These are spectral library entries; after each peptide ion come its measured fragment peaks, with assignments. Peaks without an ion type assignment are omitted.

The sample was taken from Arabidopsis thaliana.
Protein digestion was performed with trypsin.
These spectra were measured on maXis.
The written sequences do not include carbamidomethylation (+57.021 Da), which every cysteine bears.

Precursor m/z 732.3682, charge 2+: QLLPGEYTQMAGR
    Masse 214.155 Int. 79 a2+
    Masse 224.140 Int. 83 b2-H2O+
    Masse 225.123 Int. 39 b2-NH3+
    Masse 242.150 Int. 160 b2+
    Masse 337.222 Int. 60 b3-H2O+
    Masse 338.208 Int. 42 b3-NH3+
    Masse 355.233 Int. 333 b3+
    Masse 546.248 Int. 46 y10-H2O++
    Masse 555.255 Int. 250 y10++
    Masse 602.797 Int. 70 y11-H2O++
    Masse 611.802 Int. 75 y11++
    Masse 663.322 Int. 89 y6+
    Masse 826.385 Int. 135 y7+
    Masse 955.434 Int. 48 y8+
    Masse 1012.454 Int. 210 y9+
    Masse 1109.502 Int. 999 y10+
    Masse 1204.588 Int. 63 y11-H2O+
    Masse 1222.598 Int. 148 y11+
P(correct): 99%

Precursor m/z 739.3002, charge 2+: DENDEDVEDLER
    Masse 217.083 Int. 178 a2+
    Masse 245.075 Int. 263 b2+
    Masse 304.161 Int. 130 y2+
    Masse 341.109 Int. 95 b3-H2O+
    Masse 359.119 Int. 191 b3+
    Masse 417.246 Int. 293 y3+
    Masse 456.136 Int. 68 b4-H2O+
    Masse 457.122 Int. 116 b4-NH3+
    Masse 474.147 Int. 468 b4+
    Masse 532.272 Int. 402 y4+
    Masse 585.180 Int. 71 b5-H2O+
    Masse 603.191 Int. 73 b5+
    Masse 643.302 Int. 69 y5-H2O+
    Masse 661.315 Int. 901 y5+
    Masse 701.184 Int. 106 b6-NH3+
    Masse 742.379 Int. 231 y6-H2O+
    Masse 760.383 Int. 713 y6+
    Masse 875.409 Int. 999 y7+
    Masse 986.445 Int. 204 y8-H2O+
    Masse 1004.452 Int. 517 y8+
    Masse 1119.478 Int. 402 y9+
    Masse 1216.491 Int. 143 y10-NH3+
    Masse 1233.523 Int. 391 y10+
P(correct): 99%